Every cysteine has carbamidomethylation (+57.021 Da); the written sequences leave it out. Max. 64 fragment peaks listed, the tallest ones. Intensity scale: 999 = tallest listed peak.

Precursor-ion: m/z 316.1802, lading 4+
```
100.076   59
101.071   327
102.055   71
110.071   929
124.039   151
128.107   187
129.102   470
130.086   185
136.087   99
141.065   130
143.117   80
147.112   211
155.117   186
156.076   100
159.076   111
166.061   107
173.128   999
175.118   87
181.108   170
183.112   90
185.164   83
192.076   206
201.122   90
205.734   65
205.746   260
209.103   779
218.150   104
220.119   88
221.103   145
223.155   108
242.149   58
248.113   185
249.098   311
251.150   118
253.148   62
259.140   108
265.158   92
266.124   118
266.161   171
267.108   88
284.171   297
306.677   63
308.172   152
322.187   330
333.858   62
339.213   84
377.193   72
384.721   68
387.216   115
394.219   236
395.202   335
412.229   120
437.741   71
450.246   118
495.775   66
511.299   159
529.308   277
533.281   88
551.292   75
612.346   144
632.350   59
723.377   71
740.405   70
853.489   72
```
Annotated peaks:
147.11 y1
284.17 y2
412.23 y3
511.30 y4
612.35 y5
306.68 y5++
740.41 y6
853.49 y7
495.78 y8++
201.12 b2
129.10 y1-H2O
130.09 y1-NH3
266.16 y2-H2O
394.22 y3-H2O
395.20 y3-NH3
723.38 y6-NH3
183.11 b2-H2O
632.35 b6-H2O
173.13 a2
308.17 VAH internal
322.19 AHI internal
450.25 AHIQ internal
101.07 imm. Q
110.07 imm. H
Proposed peptide: TVAHIQTVQHK
How sure: confident
Alternative assignments: none found
Mods: none
Molecular formula: C55H92N18O16
Calculated monoisotopic mass: 1260.6939 Da
Precursor mass error: -1.7 ppm
Bond coverage: 9 of 10
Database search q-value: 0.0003
Organism: Mus musculus
Measured neutral mass: 1260.692 Da
Residues the ladder does not order: T1-V2

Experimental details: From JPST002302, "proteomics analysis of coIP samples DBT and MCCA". The sample comes from Mus musculus. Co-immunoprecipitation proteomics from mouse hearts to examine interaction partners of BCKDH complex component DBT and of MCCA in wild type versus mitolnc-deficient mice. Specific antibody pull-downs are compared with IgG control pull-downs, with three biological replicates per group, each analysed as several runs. Sample conditions: genotype: wild type; treatment: IgG control pull-down. The digesting enzyme was trypsin. How were the spectra acquired? On Q Exactive, using HCD.